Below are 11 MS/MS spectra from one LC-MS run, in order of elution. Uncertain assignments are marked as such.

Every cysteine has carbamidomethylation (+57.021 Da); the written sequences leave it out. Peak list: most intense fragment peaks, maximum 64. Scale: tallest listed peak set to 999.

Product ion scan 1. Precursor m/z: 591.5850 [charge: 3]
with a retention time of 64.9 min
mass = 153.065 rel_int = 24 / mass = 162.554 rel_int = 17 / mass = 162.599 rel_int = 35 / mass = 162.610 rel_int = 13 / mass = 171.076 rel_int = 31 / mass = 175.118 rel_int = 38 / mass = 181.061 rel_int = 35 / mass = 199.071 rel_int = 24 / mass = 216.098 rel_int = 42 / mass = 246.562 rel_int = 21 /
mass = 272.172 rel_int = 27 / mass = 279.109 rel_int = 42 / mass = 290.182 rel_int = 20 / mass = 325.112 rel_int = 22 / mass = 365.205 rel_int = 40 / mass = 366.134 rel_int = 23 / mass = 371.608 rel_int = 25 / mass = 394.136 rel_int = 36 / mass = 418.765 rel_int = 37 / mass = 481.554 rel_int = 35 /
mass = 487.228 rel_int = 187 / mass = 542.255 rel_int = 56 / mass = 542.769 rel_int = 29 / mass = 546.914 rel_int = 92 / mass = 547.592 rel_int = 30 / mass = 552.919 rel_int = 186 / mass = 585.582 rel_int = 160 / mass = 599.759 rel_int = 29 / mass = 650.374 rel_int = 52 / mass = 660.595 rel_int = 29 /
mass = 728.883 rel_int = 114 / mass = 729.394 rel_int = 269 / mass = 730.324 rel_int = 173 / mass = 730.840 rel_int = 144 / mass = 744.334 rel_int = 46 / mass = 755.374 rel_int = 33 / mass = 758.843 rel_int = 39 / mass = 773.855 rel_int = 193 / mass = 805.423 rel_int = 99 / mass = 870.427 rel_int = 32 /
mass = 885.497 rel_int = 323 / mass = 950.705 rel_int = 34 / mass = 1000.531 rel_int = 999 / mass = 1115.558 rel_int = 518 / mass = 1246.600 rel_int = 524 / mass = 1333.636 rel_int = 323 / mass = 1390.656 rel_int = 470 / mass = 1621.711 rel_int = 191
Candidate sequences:
- QSS[+79.9663]GSMDDRPSLWAR | high
- QSSGS[+79.9663]MDDRPSLWAR | very low
The site of the modification is ambiguous.
Cleavages seen: 9 of 14
What each peak is under the best match: 1000.53 y8, 1246.60 y10, 1115.56 y9, 1390.66 y12, 885.50 y7, 1333.64 y11, 729.39 y6, 773.86 y14-H3PO4²⁺, 585.58 precursor-H2O³⁺, 216.10 b2, 365.21 y6²⁺, 175.12 y1, 199.07 b2-NH3

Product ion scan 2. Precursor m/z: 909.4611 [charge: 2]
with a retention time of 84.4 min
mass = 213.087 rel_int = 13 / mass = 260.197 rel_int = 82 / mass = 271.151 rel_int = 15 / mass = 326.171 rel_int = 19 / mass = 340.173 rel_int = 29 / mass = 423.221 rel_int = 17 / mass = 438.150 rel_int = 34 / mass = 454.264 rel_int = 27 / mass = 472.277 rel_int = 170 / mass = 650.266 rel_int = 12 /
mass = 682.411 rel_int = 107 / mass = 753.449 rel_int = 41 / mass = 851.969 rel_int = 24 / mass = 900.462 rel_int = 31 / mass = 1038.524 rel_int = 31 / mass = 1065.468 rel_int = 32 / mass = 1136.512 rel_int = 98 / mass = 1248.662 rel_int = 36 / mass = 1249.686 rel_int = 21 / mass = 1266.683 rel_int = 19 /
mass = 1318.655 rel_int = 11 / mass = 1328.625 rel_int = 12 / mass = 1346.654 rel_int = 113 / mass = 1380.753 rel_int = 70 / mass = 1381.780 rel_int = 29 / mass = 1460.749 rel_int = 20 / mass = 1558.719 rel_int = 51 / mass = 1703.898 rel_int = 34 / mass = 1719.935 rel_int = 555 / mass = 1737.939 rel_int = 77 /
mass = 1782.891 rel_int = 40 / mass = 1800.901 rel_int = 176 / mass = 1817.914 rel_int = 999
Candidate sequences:
- NRS[+79.9663]PTSLSAAAPLPDLK | high
Cleavages seen: 7 of 16
What each peak is: 1817.91 precursor, 472.28 y4, 1346.65 b13, 682.41 y6, 1136.51 b11, 260.20 y2, 1380.75 y14, 1558.72 b15, 753.45 y7, 1248.66 b13-H3PO4, 1703.90 y16, 438.15 b3, 1065.47 b10, 900.46 precursor-H2O²⁺, 1038.52 b11-H3PO4, 340.17 b3-H3PO4, 454.26 y4-H2O, 1460.75 b15-H3PO4, 1266.68 y13-NH3, 326.17 int. LPD, 423.22 int. PLPD, 271.15 b2, 1328.63 b13-H2O, 1318.66 a13

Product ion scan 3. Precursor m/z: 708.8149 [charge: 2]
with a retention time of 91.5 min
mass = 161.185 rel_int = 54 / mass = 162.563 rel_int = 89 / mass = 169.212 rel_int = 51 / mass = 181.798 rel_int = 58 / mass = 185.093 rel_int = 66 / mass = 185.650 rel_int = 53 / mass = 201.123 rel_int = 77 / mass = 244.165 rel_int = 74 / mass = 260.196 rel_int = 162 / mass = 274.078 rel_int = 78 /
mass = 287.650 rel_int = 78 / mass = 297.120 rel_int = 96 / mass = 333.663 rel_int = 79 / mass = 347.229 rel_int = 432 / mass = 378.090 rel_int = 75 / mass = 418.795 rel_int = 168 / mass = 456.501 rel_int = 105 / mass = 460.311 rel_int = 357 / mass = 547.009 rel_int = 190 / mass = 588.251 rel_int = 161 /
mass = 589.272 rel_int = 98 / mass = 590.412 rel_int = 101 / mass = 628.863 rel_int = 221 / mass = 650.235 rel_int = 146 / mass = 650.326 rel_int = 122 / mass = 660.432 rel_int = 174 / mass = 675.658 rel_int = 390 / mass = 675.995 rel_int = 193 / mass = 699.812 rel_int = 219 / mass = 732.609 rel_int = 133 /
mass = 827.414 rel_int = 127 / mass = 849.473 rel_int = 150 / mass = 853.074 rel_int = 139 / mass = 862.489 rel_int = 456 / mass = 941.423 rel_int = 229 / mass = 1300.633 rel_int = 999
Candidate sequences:
- QGSS[+79.9663]DSDSILSLK | low
- QGS[+79.9663]SDSDSILSLK | very low
The site of the modification is ambiguous.
What each peak is under the best match: 862.49 y8, 347.23 y3, 460.31 y4, 699.81 precursor-H2O²⁺, 660.43 y6, 260.20 y2

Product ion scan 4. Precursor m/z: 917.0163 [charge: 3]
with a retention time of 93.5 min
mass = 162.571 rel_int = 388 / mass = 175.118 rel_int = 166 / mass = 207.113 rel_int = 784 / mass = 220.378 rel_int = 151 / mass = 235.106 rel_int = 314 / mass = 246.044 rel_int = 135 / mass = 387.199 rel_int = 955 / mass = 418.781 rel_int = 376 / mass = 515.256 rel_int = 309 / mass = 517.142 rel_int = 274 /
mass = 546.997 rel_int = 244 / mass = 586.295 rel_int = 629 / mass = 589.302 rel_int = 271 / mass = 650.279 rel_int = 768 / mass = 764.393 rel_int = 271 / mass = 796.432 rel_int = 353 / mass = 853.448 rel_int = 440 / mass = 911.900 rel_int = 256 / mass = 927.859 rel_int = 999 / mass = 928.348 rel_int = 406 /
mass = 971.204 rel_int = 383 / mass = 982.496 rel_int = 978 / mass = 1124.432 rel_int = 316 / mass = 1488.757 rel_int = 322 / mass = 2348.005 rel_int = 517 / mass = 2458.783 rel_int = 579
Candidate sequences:
- AYATQMMPHS[+79.9663]DDS[+79.9663]GDEGPLAQPDR | moderate
- AYAT[+79.9663]QMMPHSDDS[+79.9663]GDEGPLAQPDR | very low
- AYAT[+79.9663]QMMPHS[+79.9663]DDSGDEGPLAQPDR | very low
The site of the modification is ambiguous.
What each peak is under the best match: 927.86 y17-H3PO4²⁺, 982.50 y9, 387.20 y3, 207.11 a2, 586.30 y5, 853.45 y8, 796.43 y7, 235.11 b2, 515.26 y4, 517.14 int. PHS[+79.9663]D, 175.12 y1

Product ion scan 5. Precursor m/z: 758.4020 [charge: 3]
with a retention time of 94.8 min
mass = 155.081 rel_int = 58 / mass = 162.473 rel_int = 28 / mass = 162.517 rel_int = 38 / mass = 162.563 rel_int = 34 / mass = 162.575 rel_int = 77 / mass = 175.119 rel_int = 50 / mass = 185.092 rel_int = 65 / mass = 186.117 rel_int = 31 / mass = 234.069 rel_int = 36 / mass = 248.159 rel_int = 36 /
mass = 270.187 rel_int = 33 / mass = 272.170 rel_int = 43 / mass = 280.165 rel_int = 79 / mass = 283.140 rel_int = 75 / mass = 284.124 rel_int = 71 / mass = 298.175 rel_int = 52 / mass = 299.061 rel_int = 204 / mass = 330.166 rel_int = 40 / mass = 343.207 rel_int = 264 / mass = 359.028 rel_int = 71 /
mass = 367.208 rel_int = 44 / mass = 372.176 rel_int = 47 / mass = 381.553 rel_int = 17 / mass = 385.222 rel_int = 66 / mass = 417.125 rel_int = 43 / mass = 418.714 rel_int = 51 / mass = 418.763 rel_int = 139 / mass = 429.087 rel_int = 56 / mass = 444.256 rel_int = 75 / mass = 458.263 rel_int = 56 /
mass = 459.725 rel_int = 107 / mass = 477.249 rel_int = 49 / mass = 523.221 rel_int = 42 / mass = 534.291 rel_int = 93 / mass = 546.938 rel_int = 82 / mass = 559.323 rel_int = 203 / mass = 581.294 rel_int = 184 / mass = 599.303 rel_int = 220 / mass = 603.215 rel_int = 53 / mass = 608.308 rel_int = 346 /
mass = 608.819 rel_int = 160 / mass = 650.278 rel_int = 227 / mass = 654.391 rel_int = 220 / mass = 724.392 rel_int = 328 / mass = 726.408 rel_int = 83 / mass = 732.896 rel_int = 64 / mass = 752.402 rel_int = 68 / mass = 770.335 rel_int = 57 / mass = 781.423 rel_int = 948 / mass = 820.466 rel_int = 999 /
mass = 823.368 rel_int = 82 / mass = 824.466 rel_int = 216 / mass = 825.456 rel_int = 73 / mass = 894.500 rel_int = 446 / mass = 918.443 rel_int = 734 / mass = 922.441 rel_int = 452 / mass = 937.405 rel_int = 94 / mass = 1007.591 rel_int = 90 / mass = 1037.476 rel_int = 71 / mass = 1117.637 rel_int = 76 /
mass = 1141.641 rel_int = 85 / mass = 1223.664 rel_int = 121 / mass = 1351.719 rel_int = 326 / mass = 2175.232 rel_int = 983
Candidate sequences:
- RLS[+79.9663]VSEAVKDTLIGPELHTK | low
- RLSVS[+79.9663]EAVKDTLIGPELHTK | low
The site of the modification is ambiguous.
What each peak is under the best match: 781.42 y7, 922.44 b8, 894.50 y8, 724.39 y6, 824.47 b8-H3PO4, 1223.66 y11, 534.29 b10-H3PO4²⁺, 1007.59 y9, 726.41 b14-H3PO4²⁺, 823.37 b7, 284.12 int. GPE, 752.40 precursor-H2O³⁺, 385.22 y3, 458.26 int. KDTL, 477.25 int. PELH, 367.21 y3-H2O, 330.17 int. DTL, 248.16 y2

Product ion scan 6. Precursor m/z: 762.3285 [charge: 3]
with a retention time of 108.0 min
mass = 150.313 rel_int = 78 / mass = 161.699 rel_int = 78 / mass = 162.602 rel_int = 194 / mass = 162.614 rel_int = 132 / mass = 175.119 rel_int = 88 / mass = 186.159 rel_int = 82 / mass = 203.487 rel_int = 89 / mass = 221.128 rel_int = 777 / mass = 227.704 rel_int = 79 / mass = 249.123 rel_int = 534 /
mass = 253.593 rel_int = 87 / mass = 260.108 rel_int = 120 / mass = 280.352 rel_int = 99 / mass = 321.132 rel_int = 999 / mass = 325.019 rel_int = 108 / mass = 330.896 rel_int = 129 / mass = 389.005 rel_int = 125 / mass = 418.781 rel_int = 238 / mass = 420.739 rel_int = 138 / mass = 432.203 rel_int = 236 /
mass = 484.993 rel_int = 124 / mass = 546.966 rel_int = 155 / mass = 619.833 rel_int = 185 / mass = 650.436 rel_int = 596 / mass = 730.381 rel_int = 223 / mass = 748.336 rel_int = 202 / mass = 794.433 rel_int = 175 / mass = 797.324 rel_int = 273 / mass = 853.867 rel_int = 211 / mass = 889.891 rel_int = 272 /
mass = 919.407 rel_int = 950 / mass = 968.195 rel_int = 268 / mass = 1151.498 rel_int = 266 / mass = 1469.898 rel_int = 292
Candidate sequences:
- TFMQAISEKYS[+79.9663]PENFPCR | high
Cleavages seen: 6 of 17
What each peak is: 919.41 y7, 221.13 a2, 249.12 b2, 797.32 y12²⁺, 1151.50 y9-H3PO4, 432.20 y3, 853.87 b14²⁺, 748.34 y12-H3PO4²⁺, 260.11 int. MQ, 175.12 y1

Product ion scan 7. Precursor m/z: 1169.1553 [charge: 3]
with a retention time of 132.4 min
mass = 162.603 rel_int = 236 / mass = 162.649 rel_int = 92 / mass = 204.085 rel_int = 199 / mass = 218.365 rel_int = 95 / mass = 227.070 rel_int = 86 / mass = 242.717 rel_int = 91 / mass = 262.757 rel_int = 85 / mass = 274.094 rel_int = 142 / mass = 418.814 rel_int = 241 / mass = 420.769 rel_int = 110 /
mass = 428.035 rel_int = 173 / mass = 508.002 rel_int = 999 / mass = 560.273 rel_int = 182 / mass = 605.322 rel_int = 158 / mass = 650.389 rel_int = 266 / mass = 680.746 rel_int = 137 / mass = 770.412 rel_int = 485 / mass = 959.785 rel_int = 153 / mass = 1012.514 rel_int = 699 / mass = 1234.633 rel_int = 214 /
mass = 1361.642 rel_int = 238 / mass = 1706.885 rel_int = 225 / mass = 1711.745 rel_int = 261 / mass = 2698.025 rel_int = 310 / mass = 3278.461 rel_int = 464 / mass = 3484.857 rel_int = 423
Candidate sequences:
- RTGS[+79.9663]YEGTLDGDMSGAGDMYYWGGGAPLAQGER | very low
- RTGSYEGT[+79.9663]LDGDMSGAGDMYYWGGGAPLAQGER | very low
- RT[+79.9663]GSYEGTLDGDMSGAGDMYYWGGGAPLAQGER | very low
- RTGSYEGTLDGDMS[+79.9663]GAGDMYYWGGGAPLAQGER | very low
The site of the modification is ambiguous.
What each peak is under the best match: 1012.51 y11, 770.41 y7, 1361.64 y13, 560.27 y5

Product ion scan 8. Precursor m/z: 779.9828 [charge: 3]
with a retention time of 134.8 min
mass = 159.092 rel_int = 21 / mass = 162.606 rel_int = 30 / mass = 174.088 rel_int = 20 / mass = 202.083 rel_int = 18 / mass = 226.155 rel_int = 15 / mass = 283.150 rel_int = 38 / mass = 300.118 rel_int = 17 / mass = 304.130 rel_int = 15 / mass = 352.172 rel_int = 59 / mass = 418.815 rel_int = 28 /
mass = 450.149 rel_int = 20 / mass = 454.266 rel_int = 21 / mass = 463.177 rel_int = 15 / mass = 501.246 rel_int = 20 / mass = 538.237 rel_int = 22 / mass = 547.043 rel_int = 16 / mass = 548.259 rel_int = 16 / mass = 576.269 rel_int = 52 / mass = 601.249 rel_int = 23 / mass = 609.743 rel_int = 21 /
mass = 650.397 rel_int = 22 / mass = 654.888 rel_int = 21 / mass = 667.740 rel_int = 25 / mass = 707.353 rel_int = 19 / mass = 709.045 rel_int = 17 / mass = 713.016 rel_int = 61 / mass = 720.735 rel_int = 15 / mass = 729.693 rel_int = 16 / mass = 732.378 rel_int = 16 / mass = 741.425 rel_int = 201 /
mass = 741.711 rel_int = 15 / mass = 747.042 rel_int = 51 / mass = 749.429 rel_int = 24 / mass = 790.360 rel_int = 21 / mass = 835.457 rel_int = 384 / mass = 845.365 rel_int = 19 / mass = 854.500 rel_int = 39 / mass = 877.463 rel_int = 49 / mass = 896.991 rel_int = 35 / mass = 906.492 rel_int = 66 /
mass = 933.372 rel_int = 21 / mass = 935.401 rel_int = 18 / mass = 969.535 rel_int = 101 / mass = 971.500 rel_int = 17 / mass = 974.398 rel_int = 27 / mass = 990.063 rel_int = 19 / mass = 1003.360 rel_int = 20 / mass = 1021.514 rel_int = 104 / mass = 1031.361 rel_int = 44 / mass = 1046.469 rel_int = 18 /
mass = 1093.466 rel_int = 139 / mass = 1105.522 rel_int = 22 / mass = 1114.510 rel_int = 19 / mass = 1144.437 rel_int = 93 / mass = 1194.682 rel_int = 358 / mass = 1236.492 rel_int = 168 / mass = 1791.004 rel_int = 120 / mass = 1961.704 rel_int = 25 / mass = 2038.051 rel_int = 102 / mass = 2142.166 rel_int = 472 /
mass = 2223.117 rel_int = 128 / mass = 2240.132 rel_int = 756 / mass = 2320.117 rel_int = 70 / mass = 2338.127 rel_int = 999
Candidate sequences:
- HYTVGS[+79.9663]YDS[+79.9663]FDAPSDYIIK | moderate
- HYTVGSY[+79.9663]DS[+79.9663]FDAPSDYIIK | very low
The site of the modification is ambiguous.
What each peak is under the best match: 835.46 y7, 1021.51 y9, 906.49 y8, 667.74 b11-H3PO4²⁺, 790.36 b7-H3PO4, 1003.36 b8, 501.25 b4

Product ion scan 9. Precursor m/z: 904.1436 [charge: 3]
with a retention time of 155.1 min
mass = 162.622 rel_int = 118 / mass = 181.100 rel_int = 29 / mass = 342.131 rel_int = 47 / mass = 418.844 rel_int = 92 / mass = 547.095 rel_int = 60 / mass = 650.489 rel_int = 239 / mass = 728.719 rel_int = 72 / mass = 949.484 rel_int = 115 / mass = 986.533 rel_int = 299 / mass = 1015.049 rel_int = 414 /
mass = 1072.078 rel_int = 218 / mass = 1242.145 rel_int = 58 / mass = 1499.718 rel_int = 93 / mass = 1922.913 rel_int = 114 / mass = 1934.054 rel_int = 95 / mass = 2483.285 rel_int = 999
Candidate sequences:
- LNPDELGPQALARCLIVYPWTQR | low
What each peak is: 2483.29 y21, 1015.05 y17²⁺, 986.53 y16²⁺, 949.48 y7, 1242.15 y21²⁺, 342.13 int. PDE

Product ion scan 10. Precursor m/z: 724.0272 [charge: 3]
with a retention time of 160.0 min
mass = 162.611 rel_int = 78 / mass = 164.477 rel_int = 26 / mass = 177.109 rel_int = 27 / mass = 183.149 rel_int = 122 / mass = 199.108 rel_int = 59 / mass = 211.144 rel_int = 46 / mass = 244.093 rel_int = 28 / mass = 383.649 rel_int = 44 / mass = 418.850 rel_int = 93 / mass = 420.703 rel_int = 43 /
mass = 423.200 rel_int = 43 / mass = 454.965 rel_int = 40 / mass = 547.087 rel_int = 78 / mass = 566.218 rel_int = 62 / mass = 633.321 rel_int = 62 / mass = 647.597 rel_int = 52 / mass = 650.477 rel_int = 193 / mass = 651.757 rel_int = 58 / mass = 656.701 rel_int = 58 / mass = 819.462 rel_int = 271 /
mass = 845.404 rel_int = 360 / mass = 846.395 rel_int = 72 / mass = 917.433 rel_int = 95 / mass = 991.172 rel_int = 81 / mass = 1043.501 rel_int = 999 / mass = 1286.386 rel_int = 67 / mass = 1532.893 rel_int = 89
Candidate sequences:
- TDS[+79.9663]PLPILPLPTPDVETER | low
- T[+79.9663]DSPLPILPLPTPDVETER | very low
The site of the modification is ambiguous.
What each peak is under the best match: 1043.50 y9, 845.40 y7, 819.46 b8-H3PO4, 183.15 int. PL-CO, 917.43 b8, 633.32 y5, 199.11 int. PT, 211.14 int. PL, 423.20 y7²⁺

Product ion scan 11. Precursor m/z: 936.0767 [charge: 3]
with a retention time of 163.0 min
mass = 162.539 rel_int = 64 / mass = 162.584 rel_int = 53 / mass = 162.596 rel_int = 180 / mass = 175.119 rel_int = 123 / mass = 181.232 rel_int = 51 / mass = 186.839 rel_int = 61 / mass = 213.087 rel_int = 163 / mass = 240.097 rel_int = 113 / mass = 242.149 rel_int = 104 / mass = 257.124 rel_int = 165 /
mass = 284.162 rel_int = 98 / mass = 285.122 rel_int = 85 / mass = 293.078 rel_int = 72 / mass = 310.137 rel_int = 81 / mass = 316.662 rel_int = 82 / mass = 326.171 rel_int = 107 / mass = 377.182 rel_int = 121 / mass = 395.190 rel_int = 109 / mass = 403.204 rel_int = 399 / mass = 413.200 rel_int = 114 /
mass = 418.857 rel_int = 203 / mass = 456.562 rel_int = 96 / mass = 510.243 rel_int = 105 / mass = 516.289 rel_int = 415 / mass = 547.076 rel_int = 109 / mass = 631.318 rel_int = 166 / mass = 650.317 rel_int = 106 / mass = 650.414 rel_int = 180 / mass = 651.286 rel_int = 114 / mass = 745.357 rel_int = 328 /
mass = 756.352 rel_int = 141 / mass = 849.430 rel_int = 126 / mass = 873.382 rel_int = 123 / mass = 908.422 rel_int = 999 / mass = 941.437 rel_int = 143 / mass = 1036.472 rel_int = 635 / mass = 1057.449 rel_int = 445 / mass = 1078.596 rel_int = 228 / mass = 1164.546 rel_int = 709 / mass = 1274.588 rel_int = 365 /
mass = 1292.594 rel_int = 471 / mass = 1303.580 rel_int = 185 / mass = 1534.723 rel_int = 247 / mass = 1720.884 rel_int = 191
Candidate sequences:
- [+42.0106]-STIS[+79.9663]PTDFDSVEIQQQYNDINNR | low
- [+42.0106]-S[+79.9663]TISPTDFDSVEIQQQYNDINNR | very low
- [+42.0106]-S[+79.9663]TLSPTDFDSVEIQQQYNDINNR | very low
- [+42.0106]-ST[+79.9663]ISPTDFDSVEIQQQYNDINNR | very low
What each peak is under the best match: 908.42 y7, 1164.55 y9, 1036.47 y8, 1292.59 y10, 516.29 y4, 403.20 y3, 1274.59 y10-H2O, 745.36 y6, 1534.72 y12, 1303.58 b12-H3PO4, 631.32 y5, 257.12 int. QQ, 213.09 b2-H2O, 175.12 y1, 413.20 b4-H3PO4, 326.17 b3-H2O, 242.15 int. IQ

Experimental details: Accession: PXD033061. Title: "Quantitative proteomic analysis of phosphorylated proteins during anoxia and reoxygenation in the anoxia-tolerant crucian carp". Derived from Carassius carassius. The sample: material: brain; extract: phosphopeptides (TiO2 enrichment). For digestion, trypsin was used. Measurements were performed with Q Exactive as the instrument.